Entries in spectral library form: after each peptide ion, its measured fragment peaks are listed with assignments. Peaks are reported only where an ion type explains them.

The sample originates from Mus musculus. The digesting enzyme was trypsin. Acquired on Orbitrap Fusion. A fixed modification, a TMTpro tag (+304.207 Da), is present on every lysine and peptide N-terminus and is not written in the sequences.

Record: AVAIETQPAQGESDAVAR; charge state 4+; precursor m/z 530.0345
- 141.103 (12) "internal PA-CO";
- 169.098 (11) "internal PA";
- 175.119 (17) "y1";
- 187.072 (5) "internal GE";
- 212.104 (6) "internal TQ-H2O";
- 229.130 (8) "y2-NH3";
- 230.114 (12) "internal TQ";
- 246.157 (16) "y2";
- 274.104 (7) "internal GES";
- 297.157 (12) "internal QPA";
- 305.215 (6) "tag ion";
- 345.226 (11) "y3";
- 348.258 (6) "a1";
- 376.253 (45) "b1";
- 416.263 (40) "y4";
- 447.327 (5) "a2";
- 457.722 (5) "y9-H2O++";
- 475.322 (56) "b2";
- 518.364 (6) "a3";
- 546.359 (100) "b3";
- 618.323 (27) "y6";
- 659.443 (34) "b4";
- 747.366 (7) "y7";
- 788.486 (15) "b5";
- 804.388 (31) "y8";
- 914.434 (5) "y9-H2O";
- 915.420 (12) "y9-NH3";
- 932.446 (14) "y9";
- 1003.484 (9) "y10";
- 1100.536 (22) "y11"
Confidence in the match: 99%

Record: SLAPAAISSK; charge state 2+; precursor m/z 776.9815
- 240.135 (29) "internal APA";
- 364.251 (20) "a1";
- 392.247 (87) "b1";
- 451.321 (40) "y1";
- 505.332 (92) "b2";
- 538.353 (31) "y2";
- 548.372 (18) "a3";
- 576.369 (100) "b3";
- 625.385 (50) "y3";
- 744.459 (26) "b5";
- 815.497 (32) "b6";
- 977.595 (50) "y7"
Confidence in the match: 99%

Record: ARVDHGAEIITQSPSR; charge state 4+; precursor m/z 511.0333
- 175.119 (13) "y1";
- 230.114 (5) "internal TQ";
- 295.175 (6) "b5+++";
- 295.509 (7) "b5+++ M+1";
- 342.178 (8) "y3-NH3";
- 359.205 (19) "y3";
- 373.729 (16) "b4++";
- 380.875 (12) "b8+++";
- 446.237 (27) "y4";
- 470.769 (8) "b6++";
- 506.288 (21) "b7++";
- 556.286 (4) "y5-H2O";
- 557.269 (7) "y5-NH3";
- 561.806 (5) "b8-H2O++";
- 570.809 (100) "b8++";
- 574.295 (20) "y5";
- 627.352 (20) "b9++";
- 675.343 (42) "y6";
- 725.911 (6) "b11-NH3++";
- 746.449 (8) "b4";
- 788.430 (5) "y7"
Confidence in the match: 99%

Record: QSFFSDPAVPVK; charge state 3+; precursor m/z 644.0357
- 120.081 (62) "imm. F";
- 141.103 (12) "internal PA-CO";
- 169.098 (26) "internal PA";
- 305.216 (15) "tag ion";
- 324.226 (9) "y3++";
- 433.274 (32) "b1";
- 451.321 (100) "y1";
- 502.295 (9) "b2-H2O";
- 520.306 (26) "b2";
- 550.390 (33) "y2";
- 639.380 (10) "a3";
- 647.443 (97) "y3";
- 649.365 (6) "b3-H2O";
- 667.375 (52) "b3";
- 746.511 (7) "y4";
- 814.443 (20) "b4";
- 901.478 (12) "b5";
- 998.487 (6) "b6-H2O";
- 1016.503 (73) "b6";
- 1184.595 (12) "b8"
Confidence in the match: 99%

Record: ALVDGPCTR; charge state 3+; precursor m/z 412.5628
- 158.093 (10) "y1-NH3";
- 175.119 (17) "y1";
- 238.619 (14) "y4++";
- 305.215 (29) "tag ion";
- 348.257 (29) "a1";
- 376.253 (100) "b1";
- 379.177 (30) "y3";
- 476.229 (16) "y4";
- 489.338 (40) "b2";
- 516.224 (9) "y5-NH3";
- 533.252 (35) "y5";
- 648.279 (14) "y6"
Confidence in the match: 99%

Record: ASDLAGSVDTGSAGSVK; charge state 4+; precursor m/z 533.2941
- 145.061 (4) "internal GS";
- 159.077 (4) "internal TG";
- 159.113 (12) "internal SV-CO";
- 187.108 (4) "internal SV";
- 198.088 (7) "internal AGS-H2O";
- 216.098 (5) "internal AGS";
- 217.082 (9) "internal DT";
- 305.215 (10) "tag ion";
- 376.253 (8) "b1";
- 451.321 (89) "y1";
- 463.285 (6) "b2";
- 550.389 (16) "y2";
- 554.301 (4) "y9-H2O++";
- 578.312 (100) "b3";
- 637.421 (7) "y3";
- 676.432 (7) "y4-H2O";
- 691.396 (54) "b4";
- 694.444 (14) "y4";
- 762.433 (16) "b5";
- 765.479 (6) "y5";
- 819.454 (10) "b6";
- 888.474 (9) "b7-H2O";
- 906.485 (5) "b7"
Confidence in the match: 99%